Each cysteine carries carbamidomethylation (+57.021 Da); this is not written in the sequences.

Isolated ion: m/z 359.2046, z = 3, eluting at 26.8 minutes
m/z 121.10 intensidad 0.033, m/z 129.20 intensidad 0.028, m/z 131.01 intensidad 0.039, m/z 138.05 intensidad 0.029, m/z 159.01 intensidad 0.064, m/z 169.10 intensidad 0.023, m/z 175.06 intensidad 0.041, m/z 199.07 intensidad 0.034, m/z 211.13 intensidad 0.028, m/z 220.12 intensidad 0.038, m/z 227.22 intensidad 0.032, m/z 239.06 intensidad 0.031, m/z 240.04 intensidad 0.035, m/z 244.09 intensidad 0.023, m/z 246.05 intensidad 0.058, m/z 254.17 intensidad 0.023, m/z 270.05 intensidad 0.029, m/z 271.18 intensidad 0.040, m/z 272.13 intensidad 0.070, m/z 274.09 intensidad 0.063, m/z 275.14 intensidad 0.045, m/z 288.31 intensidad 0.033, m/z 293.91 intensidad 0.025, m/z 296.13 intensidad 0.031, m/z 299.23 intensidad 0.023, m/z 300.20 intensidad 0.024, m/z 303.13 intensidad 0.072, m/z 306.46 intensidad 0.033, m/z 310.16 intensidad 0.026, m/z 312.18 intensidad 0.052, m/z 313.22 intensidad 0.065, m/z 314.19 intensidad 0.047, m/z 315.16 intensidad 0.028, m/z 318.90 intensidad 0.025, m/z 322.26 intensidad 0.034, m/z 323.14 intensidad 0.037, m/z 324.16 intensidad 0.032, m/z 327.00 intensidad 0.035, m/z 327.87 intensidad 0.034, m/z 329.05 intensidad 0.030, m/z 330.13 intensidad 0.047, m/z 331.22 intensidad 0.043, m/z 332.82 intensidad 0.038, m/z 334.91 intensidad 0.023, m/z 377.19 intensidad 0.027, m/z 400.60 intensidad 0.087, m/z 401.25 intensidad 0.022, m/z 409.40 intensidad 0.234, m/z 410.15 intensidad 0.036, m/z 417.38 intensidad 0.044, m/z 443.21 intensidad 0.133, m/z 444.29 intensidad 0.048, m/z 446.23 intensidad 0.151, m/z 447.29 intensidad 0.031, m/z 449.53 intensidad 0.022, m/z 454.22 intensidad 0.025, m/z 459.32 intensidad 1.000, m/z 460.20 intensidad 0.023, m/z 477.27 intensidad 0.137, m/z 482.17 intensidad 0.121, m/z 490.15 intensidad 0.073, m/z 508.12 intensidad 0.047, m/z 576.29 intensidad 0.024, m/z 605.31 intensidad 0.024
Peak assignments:
ion	m/z
y4	477.27
y5 +V	576.29
y7++ +EI	409.40
y8++ +V	459.32
b2 +GT	159.01
b5-H2O	482.17
Possible peptides: {"GTVEIVSDKK": 0.98}
Modified residues: none; Formula: C46H82N12O17; Mass error: -0.1 ppm; Share of listed intensity explained: 40%; Backbone bonds with an ion: 4 of 9; Precursor neutral mass: 1074.592 Da

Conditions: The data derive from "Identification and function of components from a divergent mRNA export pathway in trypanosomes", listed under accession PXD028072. The sample under study is from Trypanosoma cruzi Dm28c. Experimental condition: strain: Dm28c; treatment: pull-down bait TcSub2. Digestion: trypsin. Instrument | LTQ Orbitrap XL ETD. Fragments were measured at unit resolution, so match them within 0.5 m/z.